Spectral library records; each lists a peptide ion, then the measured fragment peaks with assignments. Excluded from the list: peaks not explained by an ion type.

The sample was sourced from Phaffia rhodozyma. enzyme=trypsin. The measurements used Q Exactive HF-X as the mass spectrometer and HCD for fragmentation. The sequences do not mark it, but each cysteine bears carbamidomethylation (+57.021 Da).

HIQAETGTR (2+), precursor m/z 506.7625
#1 110.071(60.0) "immonium H"
#2 131.082(1.7) "internal-TG-CO"
#3 158.092(2.8) "y1-NH3"
#4 159.076(1.7) "internal-TG"
#5 175.119(11.7) "y1"
#6 223.155(94.6) "a2"
#7 242.150(1.8) "internal-IQ"
#8 251.150(52.7) "b2"
#9 316.161(2.2) "y3-NH3"
#10 333.187(2.6) "y3"
#11 360.175(1.6) "b7-H2O^2"
#12 361.198(14.4) "b3-H2O"
#13 379.209(2.9) "b3"
#14 417.210(1.8) "y4-NH3"
#15 434.236(13.7) "y4"
#16 450.245(1.9) "b4"
#17 563.278(5.2) "y5"
#18 579.287(1.8) "b5"
#19 634.315(23.4) "y6"
#20 744.363(15.5) "y7-H2O"
#21 745.350(13.6) "y7-NH3"
#22 762.373(100.0) "y7"
#23 875.457(38.5) "y8"
Assignment confidence: very strong

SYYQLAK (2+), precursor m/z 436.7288
#1 129.102(14.9) "y1-H2O"
#2 130.086(4.6) "y1-NH3"
#3 136.076(37.2) "immonium Y"
#4 147.113(8.5) "y1"
#5 200.139(1.6) "y2-H2O"
#6 201.124(1.9) "y2-NH3"
#7 218.150(9.2) "y2"
#8 223.108(100.0) "a2"
#9 251.102(7.8) "b2"
#10 292.129(21.0) "internal-YQ"
#11 313.187(1.7) "internal-QLA"
#12 331.234(14.4) "y3"
#13 405.213(9.6) "internal-YQL"
#14 441.280(3.6) "y4-H2O"
#15 442.264(4.9) "y4-NH3"
#16 459.293(5.4) "y4"
#17 476.251(3.3) "internal-YQLA"
#18 622.356(39.5) "y5"
#19 785.420(3.4) "y6"
Assignment confidence: very strong

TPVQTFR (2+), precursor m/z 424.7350
#1 120.081(10.9) "immonium F"
#2 158.092(4.5) "y1-NH3"
#3 169.133(45.8) "internal-PV-CO"
#4 171.113(34.3) "a2"
#5 175.119(22.0) "y1"
#6 197.128(22.4) "internal-PV"
#7 199.108(24.0) "b2"
#8 228.134(4.0) "internal-VQ"
#9 280.166(4.4) "b3-H2O"
#10 298.176(4.7) "b3"
#11 305.162(2.8) "y2-NH3"
#12 322.188(5.1) "y2"
#13 325.187(5.5) "internal-PVQ"
#14 365.206(3.2) "y6-H2O^2"
#15 374.211(70.5) "y6^2"
#16 406.208(3.0) "y3-NH3"
#17 415.730(6.5) "prec-H2O^2"
#18 533.282(9.7) "y4-H2O"
#19 534.266(12.4) "y4-NH3"
#20 551.293(100.0) "y4"
#21 650.362(77.0) "y5"
#22 747.414(19.7) "y6"
Assignment confidence: very strong

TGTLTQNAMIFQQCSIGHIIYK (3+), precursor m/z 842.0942
#1 110.071(13.1) "immonium H"
#2 120.081(52.7) "immonium F"
#3 129.102(28.9) "y1-H2O"
#4 130.086(14.4) "y1-NH3"
#5 136.076(14.2) "immonium Y"
#6 147.113(43.0) "y1"
#7 159.076(41.8) "b2"
#8 187.144(31.9) "internal-TL-CO"
#9 197.128(15.0) "internal-TL-H2O"
#10 201.123(20.4) "internal-SI"
#11 215.139(24.8) "internal-TL"
#12 230.114(25.3) "internal-TQ"
#13 242.113(66.8) "b3-H2O"
#14 260.124(100.0) "b3"
#15 276.134(25.3) "internal-FQ"
#16 310.176(64.6) "y2"
#17 317.127(24.6) "internal-NAM"
#18 345.213(13.1) "a4"
#19 355.196(32.7) "b4-H2O"
#20 373.207(12.0) "b4"
#21 415.194(15.3) "internal-TQNA"
#22 423.260(44.5) "y3"
#23 430.212(13.0) "internal-NAMI"
#24 456.244(18.4) "b5-H2O"
#25 536.344(24.0) "y4"
#26 584.304(13.4) "b6-H2O"
#27 664.840(12.9) "y11-H2O^2"
#28 673.401(16.0) "y5"
#29 730.424(52.8) "y6"
#30 747.382(25.2) "y12^2"
#31 803.923(15.4) "y13^2"
#32 869.442(17.2) "y14^2"
#33 900.421(14.5) "b9-H2O"
#34 904.960(11.9) "y15^2"
#35 930.538(33.4) "y8"
#36 961.984(26.6) "y16^2"
#37 1013.502(13.1) "b10-H2O"
#38 1017.508(23.3) "y17-NH3^2"
#39 1090.570(47.0) "y9"
#40 1201.611(16.6) "y10-NH3"
#41 1218.632(31.3) "y10"
#42 1329.664(14.0) "y11-NH3"
#43 1346.696(17.3) "y11"
#44 1493.760(46.2) "y12"
#45 1606.826(14.0) "y13"
Assignment confidence: very strong

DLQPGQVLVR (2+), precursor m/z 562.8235
#1 158.092(3.4) "y1-NH3"
#2 175.119(11.3) "y1"
#3 201.123(49.7) "a2"
#4 229.118(18.4) "b2"
#5 257.161(3.5) "y2-NH3"
#6 283.140(3.4) "internal-QPG"
#7 357.176(4.7) "b3"
#8 384.740(7.4) "y7^2"
#9 387.271(5.4) "y3"
#10 486.340(4.4) "y4"
#11 671.421(6.7) "y6"
#12 768.473(100.0) "y7"
#13 879.507(4.1) "y8-NH3"
#14 896.528(3.3) "y8"
Assignment confidence: very strong

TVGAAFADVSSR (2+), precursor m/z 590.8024
#1 120.081(25.1) "immonium F"
#2 173.128(100.0) "a2"
#3 175.119(17.9) "y1"
#4 200.103(5.6) "internal-GAA"
#5 201.123(31.6) "b2"
#6 258.144(19.1) "b3"
#7 329.182(5.5) "b4"
#8 349.183(5.6) "y3"
#9 382.209(5.8) "b5-H2O"
#10 391.196(5.5) "y7^2"
#11 448.251(18.2) "y4"
#12 563.277(11.6) "y5"
#13 634.315(22.9) "y6"
#14 781.382(32.2) "y7"
#15 852.421(24.5) "y8"
#16 980.478(85.3) "y10"
Assignment confidence: very strong